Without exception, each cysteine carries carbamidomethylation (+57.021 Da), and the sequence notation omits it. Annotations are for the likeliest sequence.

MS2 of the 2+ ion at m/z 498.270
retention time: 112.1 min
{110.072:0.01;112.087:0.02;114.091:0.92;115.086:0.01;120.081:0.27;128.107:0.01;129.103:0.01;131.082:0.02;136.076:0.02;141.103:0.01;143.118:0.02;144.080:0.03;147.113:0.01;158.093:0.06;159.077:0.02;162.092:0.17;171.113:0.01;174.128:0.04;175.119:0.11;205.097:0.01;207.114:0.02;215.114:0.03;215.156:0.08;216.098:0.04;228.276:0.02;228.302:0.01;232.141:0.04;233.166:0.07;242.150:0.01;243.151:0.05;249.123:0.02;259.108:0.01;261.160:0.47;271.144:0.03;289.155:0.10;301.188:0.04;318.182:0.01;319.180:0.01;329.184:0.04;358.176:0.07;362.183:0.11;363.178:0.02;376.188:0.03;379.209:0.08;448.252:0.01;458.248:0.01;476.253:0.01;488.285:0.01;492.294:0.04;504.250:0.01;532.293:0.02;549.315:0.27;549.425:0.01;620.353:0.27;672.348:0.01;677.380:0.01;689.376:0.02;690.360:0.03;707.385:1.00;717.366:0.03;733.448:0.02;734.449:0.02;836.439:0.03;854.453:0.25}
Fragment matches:
* 707.385 = y7
* 114.091 = a1
* 261.160 = a2
* 120.081 = immonium F
* 620.353 = y6
* 549.315 = y5
* 854.453 = y8
* 175.119 = y1
* 362.183 = y3-NH3
* 289.155 = b2
* 379.209 = y3
* 358.176 = b3-H2O
* 158.093 = y1-NH3
* 216.098 = internal-SAG
* 329.184 = internal-SAGI
* 232.141 = y2
* 492.294 = y4
* 376.188 = b3
* 271.144 = b2-H2O
* 215.114 = y2-NH3
* 836.439 = y8-H2O
* 690.360 = y7-NH3
* 689.376 = y7-H2O
* 131.082 = internal-SA-CO
* 112.087 = immonium R-NH3
* 159.077 = internal-SA
* 143.118 = internal-GI-CO
* 532.293 = y5-NH3
* 171.113 = internal-GI
* 318.182 = internal-GIF
* 242.150 = internal-AGI
* 476.253 = a5
* 504.250 = b5
* 205.097 = internal-FG
Candidate: [+42.0106]-VFSAGIFGR, strong
Modified residues: acetylation on the N-terminus
Protein match: Vanin C-terminal domain-containing protein (A0A8R2M9T4)
Residues: 393-401
Residues the ladder does not order: none

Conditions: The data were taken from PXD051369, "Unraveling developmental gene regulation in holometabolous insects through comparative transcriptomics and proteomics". In terms of species, the sample is from Bombyx mori. Sample details: material: whole animal; time: egg, freshly laid (white); stage: egg. Enzyme: trypsin. These are HCD spectra acquired on Orbitrap Exploris 480.